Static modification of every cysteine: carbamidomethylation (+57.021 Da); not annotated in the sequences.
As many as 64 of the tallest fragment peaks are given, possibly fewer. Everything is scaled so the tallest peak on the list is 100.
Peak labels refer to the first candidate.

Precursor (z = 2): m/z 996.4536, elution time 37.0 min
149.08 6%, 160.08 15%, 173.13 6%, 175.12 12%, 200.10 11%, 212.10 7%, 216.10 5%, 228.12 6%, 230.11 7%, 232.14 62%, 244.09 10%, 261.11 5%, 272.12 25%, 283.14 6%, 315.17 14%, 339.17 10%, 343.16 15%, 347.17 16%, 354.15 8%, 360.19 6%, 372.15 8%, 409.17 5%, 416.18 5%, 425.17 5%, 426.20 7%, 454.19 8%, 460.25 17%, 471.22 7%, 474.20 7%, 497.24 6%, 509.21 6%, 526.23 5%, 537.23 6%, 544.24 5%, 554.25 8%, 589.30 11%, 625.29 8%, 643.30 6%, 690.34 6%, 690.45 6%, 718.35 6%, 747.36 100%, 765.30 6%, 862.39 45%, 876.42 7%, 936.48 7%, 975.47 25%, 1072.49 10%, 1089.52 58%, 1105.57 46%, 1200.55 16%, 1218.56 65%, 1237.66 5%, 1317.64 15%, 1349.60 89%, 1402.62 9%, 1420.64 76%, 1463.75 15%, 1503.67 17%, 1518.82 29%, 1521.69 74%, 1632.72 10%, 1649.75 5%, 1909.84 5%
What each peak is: [(175.12, "y(1)"), (200.10, "internal-AQ"), (212.10, "internal-QT-H2O"), (230.11, "internal-QT"), (232.14, "y(2)"), (244.09, "internal-EN"), (272.12, "b(3)"), (315.17, "a(4)"), (343.16, "b(4)"), (347.17, "y(3)"), (372.15, "internal-GDAQ"), (416.18, "internal-DAQT"), (454.19, "b(5)-NH3"), (460.25, "y(4)"), (471.22, "b(5)"), (554.25, "b(6)-H2O"), (589.30, "y(5)"), (625.29, "b(7)-H2O"), (643.30, "b(7)"), (690.34, "y(6)"), (747.36, "y(7)"), (862.39, "y(8)"), (975.47, "y(9)"), (1072.49, "y(10)-NH3"), (1089.52, "y(10)"), (1200.55, "y(11)-H2O"), (1218.56, "y(11)"), (1349.60, "y(12)"), (1402.62, "y(13)-H2O"), (1420.64, "y(13)"), (1503.67, "y(14)-H2O"), (1521.69, "y(14)"), (1632.72, "y(15)-NH3"), (1649.75, "y(15)")]
Putative peptide: VGDAQTAMENLDGTELDGR
Reliability: 99%
Next best: none
Formula: C79H130N24O34S
Theoretical neutral mass: 1990.8902 Da
Bond coverage: 16 of 18
Precursor neutral mass: 1990.893 Da
Order not shown by the fragments: V1-D3

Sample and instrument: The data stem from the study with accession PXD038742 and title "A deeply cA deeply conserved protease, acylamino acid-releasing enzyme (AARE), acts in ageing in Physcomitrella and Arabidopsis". The study examines the role of acylamino acid-releasing enzymes (AARE), proteases acting on oxidized proteins, in plant ageing in the moss Physcomitrella and in Arabidopsis. Proteomics here covers immunoprecipitations of Citrine-tagged PpAARE isoforms from Physcomitrella protonema to identify the tagged protein and its interaction partners, including other AARE isoforms. Recorded for this sample: organism: Physcomitrella patens. The peptides come from proteins digested with trypsin. For these measurements the instrument was Q Exactive.